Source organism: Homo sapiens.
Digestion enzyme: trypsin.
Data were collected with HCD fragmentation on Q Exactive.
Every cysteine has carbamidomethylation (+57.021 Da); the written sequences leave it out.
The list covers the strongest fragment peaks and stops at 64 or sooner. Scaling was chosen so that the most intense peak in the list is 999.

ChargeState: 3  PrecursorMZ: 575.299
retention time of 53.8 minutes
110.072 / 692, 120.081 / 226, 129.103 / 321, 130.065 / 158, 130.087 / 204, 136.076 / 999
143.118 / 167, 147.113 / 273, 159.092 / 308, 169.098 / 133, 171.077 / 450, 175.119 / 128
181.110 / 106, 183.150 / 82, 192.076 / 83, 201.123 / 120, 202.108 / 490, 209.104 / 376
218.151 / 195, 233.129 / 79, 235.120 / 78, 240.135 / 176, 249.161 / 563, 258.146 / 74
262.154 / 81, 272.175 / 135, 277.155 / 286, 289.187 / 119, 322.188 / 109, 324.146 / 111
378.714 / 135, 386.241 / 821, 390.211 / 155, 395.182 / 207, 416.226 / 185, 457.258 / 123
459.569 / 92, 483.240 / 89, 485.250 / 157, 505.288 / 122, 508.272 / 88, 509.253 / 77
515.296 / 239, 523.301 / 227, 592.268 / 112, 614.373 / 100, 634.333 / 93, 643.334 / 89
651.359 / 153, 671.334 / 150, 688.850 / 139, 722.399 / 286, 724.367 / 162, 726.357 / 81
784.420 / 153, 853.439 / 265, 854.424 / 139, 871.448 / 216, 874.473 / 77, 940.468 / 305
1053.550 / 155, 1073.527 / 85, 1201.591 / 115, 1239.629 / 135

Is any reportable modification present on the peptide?
No, there is none to report.

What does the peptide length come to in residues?
15 amino acid residues.

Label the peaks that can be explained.
147.11 is y1 +K, 218.15 is y2 +A, 289.19 is y3 +A, 386.24 is y4 +P, 523.30 is y5 +H, 262.15 is y5^2, 651.36 is y6 +Q, 722.40 is y7 +A, 853.44 is y8 +M, 940.47 is y9 +S, 1053.55 is y10 +L, 1239.63 is y11 +W, 688.85 is y12^2 +H, 459.57 is y12^3, 724.37 is y13^2 +A, 277.16 is b2 +YL, 485.25 is b4 +AH, 671.33 is b5 +W, 784.42 is b6 +L, 871.45 is b7 +S, 1073.53 is b9 +MA, 1201.59 is b10 +Q, 129.10 is y1-18, 130.09 is y1-17, 201.12 is y2-17, 634.33 is y6-17, 249.16 is a2, 457.26 is a4, 643.33 is a5, 169.10 is int PA, 181.11 is int AH-28, 209.10 is int AH, 235.12 is int HP, 240.14 is int PAA, 322.19 is int LAH, 324.15 is int HW, 395.18 is int AHW, 508.27 is int LAHW, 110.07 is immonium H, 136.08 is immonium Y, 159.09 is immonium W

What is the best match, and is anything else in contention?
1. YLAHWLSMAQHPAAK	0.99